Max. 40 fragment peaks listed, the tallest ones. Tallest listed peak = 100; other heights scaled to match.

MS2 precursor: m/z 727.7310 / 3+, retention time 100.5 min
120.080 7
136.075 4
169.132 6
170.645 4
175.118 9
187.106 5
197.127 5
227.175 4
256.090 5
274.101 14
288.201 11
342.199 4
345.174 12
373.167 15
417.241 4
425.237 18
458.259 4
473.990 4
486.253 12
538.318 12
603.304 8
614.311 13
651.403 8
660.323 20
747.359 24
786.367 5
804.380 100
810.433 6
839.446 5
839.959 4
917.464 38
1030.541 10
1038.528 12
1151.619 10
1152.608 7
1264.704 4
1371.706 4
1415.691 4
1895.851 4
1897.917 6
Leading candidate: ASDVLQPVLDLLLGSGGEELR, confident
PTMs: none; Precursor mass error: +1.1 ppm; Bonds covered: 15 of 20; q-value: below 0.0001; From protein: Protein kinase domain-containing protein (AXG93_1847s1390, A0A176VIR0); Location: 626-646; Organism: Marchantia polymorpha; Measured neutral mass: 2180.171 Da; Order taken from the database: A1-D3, P7-V8, L9-D10, G17-E18
Peak identities: 169.132 (int. PV-CO) | 175.118 (y1) | 197.127 (int. PV) | 227.175 (int. LL) | 256.090 (b3-H2O) | 274.101 (b3) | 288.201 (y2) | 342.199 (int. LDL) | 345.174 (a4) | 373.167 (b4) | 417.241 (y3) | 425.237 (int. PVLD) | 458.259 (a5) | 486.253 (b5) | 538.318 (int. PVLDL) | 603.304 (y5) | 614.311 (b6) | 651.403 (int. PVLDLL) | 660.323 (y6) | 747.359 (y7) | 786.367 (y8-H2O) | 804.380 (y8) | 810.433 (b8) | 839.446 (y16-H2O++) | 839.959 (y16-NH3++) | 917.464 (y9) | 1030.541 (y10) | 1038.528 (b10) | 1151.619 (b11) | 1264.704 (b12)

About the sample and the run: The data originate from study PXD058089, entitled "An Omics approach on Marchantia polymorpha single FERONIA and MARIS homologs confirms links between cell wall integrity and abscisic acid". Material from Marchantia polymorpha was analysed. Sample details: run type: fraction series; material: thallus with rhizoids; pooled conditions: Tak-1, Tak-2, Mpfer-1, Mpmri-1; extract: strong cation exchange fractionation; fraction: SCX fraction 8. Protein digestion was performed with trypsin. The peptide ions were fragmented by HCD; the mass spectrometer was Q Exactive Plus.